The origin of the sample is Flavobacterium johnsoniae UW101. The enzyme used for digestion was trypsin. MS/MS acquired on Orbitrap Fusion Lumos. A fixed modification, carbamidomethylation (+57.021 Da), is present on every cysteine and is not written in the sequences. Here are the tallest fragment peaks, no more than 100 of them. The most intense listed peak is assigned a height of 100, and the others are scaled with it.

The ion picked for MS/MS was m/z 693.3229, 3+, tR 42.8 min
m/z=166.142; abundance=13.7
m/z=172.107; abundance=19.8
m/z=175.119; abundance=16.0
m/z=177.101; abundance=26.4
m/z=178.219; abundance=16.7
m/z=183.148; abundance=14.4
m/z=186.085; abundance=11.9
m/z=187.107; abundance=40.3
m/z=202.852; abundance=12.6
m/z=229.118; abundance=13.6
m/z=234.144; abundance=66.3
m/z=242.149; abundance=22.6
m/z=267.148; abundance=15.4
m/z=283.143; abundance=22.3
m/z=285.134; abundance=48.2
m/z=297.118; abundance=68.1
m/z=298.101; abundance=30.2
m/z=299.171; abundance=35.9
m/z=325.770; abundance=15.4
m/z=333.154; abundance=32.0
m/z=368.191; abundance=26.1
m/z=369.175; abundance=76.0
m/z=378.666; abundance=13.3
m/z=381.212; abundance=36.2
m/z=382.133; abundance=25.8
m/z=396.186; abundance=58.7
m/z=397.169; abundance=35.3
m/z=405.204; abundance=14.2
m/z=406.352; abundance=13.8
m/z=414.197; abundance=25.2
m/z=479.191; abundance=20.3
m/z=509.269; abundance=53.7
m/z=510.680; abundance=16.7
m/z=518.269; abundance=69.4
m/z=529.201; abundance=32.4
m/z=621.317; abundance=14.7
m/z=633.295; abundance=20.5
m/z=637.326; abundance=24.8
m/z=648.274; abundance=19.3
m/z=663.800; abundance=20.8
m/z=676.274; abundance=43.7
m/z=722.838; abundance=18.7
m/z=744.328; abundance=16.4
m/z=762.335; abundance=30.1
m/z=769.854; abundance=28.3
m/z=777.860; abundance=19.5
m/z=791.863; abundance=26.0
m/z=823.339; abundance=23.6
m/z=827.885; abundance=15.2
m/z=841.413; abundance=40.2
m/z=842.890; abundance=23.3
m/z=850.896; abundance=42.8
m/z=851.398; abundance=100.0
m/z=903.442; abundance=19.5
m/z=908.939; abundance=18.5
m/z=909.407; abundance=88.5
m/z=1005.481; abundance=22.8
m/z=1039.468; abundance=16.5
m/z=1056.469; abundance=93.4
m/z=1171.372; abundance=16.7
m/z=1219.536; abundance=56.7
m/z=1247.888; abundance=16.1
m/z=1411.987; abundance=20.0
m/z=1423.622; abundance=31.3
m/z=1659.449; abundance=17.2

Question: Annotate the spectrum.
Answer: a2 172.107 | int(QG) 186.085 | y2 234.144 | int(LQ) 242.149 | int(HF) 285.134 | b3-H2O 297.118 | b3-NH3 298.101 | int(LQG) 299.171 | int(QGF) 333.154 | y3 381.212 | int(EDH) 382.133 | b4-H2O 396.186 | b4-NH3 397.169 | b4 414.197 | b5-H2O 509.269 | y4 518.269 | int(FEDH) 529.201 | y5 633.295 | b6-H2O 637.326 | y6-H2O 744.328 | y6 762.335 | b8-H2O 841.413 | y7 909.407 | y8 1056.469 | y9 1219.536 | y11 1423.622

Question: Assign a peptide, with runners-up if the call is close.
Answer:
1. QADVLQGFYFFEDHFSK (0.99)

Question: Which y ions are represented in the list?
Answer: y2, y3, y4, y5, y6, y7, y8, y9 and y11.